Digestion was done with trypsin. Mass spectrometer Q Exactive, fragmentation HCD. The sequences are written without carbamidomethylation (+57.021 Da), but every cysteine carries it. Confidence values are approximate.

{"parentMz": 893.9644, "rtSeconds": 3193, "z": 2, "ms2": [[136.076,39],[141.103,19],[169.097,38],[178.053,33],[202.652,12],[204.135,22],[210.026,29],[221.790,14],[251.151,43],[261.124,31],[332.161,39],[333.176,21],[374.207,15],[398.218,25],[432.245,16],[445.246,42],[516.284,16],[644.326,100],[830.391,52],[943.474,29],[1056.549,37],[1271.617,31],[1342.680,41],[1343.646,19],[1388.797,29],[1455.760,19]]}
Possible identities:
  APYLANTLLGEPDVEGK	0.99
PTMs: none; Chemical formula: C80H127N19O27; Calculated monoisotopic mass: 1785.9149 Da; Matched intensity: 71%; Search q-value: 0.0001; Observed mass: 1785.914 Da
Peak identities: 204.135 is y2; 333.176 is y3; 432.245 is y4; 644.326 is y6; 830.391 is y8; 943.474 is y9; 1056.549 is y10; 1342.680 is y13; 1455.760 is y14; 169.097 is b2; 332.161 is b3; 445.246 is b4; 516.284 is b5; 141.103 is a2; 261.124 is internal PY; 374.207 is internal PYL; 136.076 is immonium Y